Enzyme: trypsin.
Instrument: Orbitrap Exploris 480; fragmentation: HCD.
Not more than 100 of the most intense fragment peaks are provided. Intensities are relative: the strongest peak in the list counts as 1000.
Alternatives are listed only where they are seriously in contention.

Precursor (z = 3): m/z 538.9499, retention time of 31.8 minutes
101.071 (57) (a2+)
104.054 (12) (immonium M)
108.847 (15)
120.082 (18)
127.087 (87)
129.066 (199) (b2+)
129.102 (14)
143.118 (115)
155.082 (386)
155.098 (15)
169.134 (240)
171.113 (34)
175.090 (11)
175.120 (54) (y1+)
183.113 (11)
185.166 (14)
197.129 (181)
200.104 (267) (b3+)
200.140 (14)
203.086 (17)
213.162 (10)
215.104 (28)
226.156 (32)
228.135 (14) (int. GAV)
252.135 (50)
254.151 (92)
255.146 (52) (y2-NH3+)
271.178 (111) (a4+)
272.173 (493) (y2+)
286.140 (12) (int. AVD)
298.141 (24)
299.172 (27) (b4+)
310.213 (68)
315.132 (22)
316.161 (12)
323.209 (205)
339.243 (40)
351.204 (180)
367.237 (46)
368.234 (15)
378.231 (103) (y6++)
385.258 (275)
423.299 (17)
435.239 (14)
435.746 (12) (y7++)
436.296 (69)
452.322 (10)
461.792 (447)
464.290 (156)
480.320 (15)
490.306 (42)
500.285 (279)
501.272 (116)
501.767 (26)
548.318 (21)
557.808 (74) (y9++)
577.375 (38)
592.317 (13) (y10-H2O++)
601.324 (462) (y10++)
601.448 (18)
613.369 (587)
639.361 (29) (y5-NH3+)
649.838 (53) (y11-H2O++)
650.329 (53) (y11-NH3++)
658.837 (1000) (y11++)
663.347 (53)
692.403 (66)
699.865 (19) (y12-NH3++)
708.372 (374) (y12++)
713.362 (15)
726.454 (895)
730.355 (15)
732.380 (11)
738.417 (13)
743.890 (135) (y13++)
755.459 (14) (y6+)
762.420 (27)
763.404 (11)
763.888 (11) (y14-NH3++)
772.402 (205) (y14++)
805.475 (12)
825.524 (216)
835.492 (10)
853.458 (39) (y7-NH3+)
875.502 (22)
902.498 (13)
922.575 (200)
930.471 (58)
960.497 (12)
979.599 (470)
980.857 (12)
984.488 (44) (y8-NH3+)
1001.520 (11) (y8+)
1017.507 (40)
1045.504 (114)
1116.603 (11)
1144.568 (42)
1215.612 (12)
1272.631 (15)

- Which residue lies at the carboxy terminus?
  That is arginine (R).

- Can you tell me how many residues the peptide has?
  It has 15 residues.

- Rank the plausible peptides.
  {"AGAVDSIMDVVREPR": 0.98}